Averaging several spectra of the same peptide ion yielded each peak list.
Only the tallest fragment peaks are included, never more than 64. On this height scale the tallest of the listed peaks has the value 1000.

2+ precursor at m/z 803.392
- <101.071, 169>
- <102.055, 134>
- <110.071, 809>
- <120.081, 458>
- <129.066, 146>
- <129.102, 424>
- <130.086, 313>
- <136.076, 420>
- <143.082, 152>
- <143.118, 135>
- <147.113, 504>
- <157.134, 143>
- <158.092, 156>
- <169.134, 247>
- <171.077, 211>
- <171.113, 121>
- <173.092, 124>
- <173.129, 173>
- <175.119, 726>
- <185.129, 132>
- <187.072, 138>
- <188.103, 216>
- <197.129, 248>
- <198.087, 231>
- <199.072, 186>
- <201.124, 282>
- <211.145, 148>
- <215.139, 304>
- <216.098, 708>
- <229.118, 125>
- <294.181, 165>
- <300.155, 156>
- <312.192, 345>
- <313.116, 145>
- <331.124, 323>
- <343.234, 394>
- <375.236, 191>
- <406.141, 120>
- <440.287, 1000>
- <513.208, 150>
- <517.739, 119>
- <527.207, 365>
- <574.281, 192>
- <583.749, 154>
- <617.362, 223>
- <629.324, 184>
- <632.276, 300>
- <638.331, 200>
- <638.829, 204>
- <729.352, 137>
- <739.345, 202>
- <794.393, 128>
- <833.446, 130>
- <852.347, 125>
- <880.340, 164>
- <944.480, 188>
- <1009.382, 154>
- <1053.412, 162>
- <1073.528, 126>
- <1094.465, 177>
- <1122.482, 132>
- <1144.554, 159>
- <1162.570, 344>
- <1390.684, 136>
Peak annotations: 147.113 = y1 +K, 343.234 = y3 +PV, 440.287 = y4 +P, 1162.570 = y10, 638.331 = y11++ +I, 1390.684 = y12 +D, 216.098 = b2 +NT, 331.124 = b3 +D, 1053.412 = b9, 129.102 = y1-H2O, 130.086 = y1-NH3, 944.480 = y8-H2O, 1073.528 = y9-H2O, 1144.554 = y10-H2O, 629.324 = y11-H2O++, 198.087 = b2-H2O, 199.072 = b2-NH3, 313.116 = b3-H2O, 188.103 = a2, 794.393 = precursor-H2O++, 294.181 = internal-PPV, 300.155 = internal-DIA, 102.055 = imm. E, 638.829 = y11++ 13C
Match: NTDIAEELELPPVK with a potassium ion in place of a proton (+37.956 Da) (unlocalised), 99%
Species: Escherichia coli

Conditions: Sample organism: Escherichia coli. Spectra were acquired by HCD fragmentation.